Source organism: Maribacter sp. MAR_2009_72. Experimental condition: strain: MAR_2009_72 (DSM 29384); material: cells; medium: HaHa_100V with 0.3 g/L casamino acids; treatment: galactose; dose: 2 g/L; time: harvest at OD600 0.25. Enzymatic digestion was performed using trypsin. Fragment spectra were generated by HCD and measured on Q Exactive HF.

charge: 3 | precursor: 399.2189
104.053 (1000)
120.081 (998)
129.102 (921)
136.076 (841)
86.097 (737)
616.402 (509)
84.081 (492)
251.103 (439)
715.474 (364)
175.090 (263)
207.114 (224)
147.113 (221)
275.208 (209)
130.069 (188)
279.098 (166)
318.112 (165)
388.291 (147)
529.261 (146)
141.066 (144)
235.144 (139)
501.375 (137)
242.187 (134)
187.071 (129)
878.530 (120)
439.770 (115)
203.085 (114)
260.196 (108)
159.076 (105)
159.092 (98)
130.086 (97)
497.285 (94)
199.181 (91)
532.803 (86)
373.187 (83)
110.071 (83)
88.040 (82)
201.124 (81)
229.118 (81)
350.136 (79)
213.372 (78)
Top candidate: MADYVDLLKK
Chance of being right: 0.99
Modifications: none; Matched intensity: 77%; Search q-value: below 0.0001; Order not shown by the fragments: none
Ion assignments: 84.081 is K-17 immonium, 86.097 is L/I immonium, 88.040 is D immonium, 104.053 is M immonium, 129.102 is y1-18, 130.086 is y1-17, 136.076 is Y immonium, 147.113 is y1, 159.076 is int AD-28, 175.090 is a2, 187.071 is int AD, 201.124 is int DL-28, 203.085 is b2, 229.118 is int DL, 242.187 is int LK, 251.103 is int DY-28, 275.208 is y2, 279.098 is int DY, 318.112 is b3, 350.136 is int ADY, 388.291 is y3, 439.770 is y7^2+, 497.285 is y8^2+, 501.375 is y4, 532.803 is y9^2+, 616.402 is y5, 715.474 is y6, 878.530 is y7